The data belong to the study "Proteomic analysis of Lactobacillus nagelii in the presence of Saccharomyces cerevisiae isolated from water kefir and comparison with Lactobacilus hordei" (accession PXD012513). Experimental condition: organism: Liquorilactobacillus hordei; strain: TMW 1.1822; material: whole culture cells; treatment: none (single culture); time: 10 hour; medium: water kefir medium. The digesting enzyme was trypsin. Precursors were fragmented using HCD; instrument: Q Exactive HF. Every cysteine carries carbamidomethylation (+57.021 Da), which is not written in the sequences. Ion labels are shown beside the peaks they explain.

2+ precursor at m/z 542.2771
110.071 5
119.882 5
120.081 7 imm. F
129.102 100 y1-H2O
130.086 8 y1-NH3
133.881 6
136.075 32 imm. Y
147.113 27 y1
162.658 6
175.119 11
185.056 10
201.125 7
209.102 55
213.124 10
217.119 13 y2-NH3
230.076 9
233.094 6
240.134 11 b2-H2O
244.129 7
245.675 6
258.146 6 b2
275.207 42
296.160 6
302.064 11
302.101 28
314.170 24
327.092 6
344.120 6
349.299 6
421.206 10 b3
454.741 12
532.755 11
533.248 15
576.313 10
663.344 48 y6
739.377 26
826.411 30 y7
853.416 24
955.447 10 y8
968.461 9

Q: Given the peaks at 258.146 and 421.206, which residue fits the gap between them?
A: The residue matching the gap of 163.060 is tyrosine (Y), residue mass 163.063.

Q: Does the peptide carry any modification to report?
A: No modifications to list.

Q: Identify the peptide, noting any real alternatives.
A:
1) KEYPFGQSK (99%)